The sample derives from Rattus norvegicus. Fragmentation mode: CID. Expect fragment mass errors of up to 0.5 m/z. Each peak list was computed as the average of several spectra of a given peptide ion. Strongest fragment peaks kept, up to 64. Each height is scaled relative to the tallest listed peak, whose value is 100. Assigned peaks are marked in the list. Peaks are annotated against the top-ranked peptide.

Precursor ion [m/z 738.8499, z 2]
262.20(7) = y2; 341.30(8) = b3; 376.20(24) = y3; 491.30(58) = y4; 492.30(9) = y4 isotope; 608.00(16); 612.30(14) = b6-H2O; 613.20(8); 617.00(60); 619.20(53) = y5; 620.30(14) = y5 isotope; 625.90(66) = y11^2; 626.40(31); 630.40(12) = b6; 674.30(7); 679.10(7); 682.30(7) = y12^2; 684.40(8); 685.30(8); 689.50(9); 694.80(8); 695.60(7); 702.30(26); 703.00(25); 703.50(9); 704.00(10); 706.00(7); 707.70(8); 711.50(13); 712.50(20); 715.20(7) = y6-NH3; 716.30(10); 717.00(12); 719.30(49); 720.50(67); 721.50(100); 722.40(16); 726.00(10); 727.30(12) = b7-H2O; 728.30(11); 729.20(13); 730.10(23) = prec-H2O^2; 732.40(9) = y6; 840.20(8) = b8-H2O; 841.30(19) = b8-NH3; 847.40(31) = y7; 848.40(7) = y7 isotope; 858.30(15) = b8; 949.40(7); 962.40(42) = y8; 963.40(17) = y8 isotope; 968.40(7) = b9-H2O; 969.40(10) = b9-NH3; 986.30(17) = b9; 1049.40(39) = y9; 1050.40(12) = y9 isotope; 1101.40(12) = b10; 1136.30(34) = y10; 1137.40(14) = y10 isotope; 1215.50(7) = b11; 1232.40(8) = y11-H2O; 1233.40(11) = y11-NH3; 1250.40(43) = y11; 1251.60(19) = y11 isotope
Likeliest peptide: LINSSDDLQDNSR (confidence 0.99)
Modifications: none
Formula: C58H97N19O26
Calculated mass: 1475.6852 Da
Bond coverage: 11 of 12
From protein: Myotubularin-related protein 12 (Mtmr12, Q5FVM6)
Position in protein: 599-611
Organism: Rattus norvegicus
Residues whose order the peaks leave open: S12-R13